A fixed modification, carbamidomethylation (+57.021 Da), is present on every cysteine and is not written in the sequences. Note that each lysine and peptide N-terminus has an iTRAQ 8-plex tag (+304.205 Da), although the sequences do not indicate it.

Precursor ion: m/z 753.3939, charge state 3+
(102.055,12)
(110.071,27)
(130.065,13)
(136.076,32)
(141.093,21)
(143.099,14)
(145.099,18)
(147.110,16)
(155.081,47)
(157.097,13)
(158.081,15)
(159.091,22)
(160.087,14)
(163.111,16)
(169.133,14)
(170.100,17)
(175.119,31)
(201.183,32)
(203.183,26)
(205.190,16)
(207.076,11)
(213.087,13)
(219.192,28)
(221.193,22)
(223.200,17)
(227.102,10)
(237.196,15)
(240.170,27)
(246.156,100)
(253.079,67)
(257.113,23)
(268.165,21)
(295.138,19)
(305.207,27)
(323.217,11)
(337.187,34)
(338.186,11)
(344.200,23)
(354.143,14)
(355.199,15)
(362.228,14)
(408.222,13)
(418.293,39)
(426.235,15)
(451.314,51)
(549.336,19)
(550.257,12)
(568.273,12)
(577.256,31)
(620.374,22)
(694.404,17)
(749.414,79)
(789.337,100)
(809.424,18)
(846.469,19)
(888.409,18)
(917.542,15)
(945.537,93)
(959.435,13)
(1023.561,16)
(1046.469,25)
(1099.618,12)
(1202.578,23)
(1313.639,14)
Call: LMAEPVPGISAVPDESN[Deamidated]AR
Confidence: secure
Modifications: deamidation on N17
Chemical formula: C90[13C]7H160N25[15N]O33S
Calculated mass: 2257.1567 Da
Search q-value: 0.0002
Taxon: Penaeus vannamei
Precursor neutral mass: 2257.160 Da
Order taken from the database: P7-G8, P13-D14, E15-N17
What each peak is: 175.119 y1, 246.156 y2, 577.256 y5, 789.337 y7, 888.409 y8, 959.435 y9, 1046.469 y10, 1313.639 y13, 418.293 b1, 549.336 b2, 620.374 b3, 749.414 b4, 846.469 b5, 945.537 b6, 1099.618 b8, 917.542 a6, 268.165 int PGI, 355.199 int PGIS, 426.235 int PGISA, 102.055 imm E

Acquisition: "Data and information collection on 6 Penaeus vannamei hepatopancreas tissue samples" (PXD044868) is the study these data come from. The analysed material came from Penaeus vannamei. Sample conditions: material: hepatopancreas; treatment: white spot syndrome virus infection; time: 12 h post infection. Enzyme: trypsin. Source instrument: Q Exactive HF.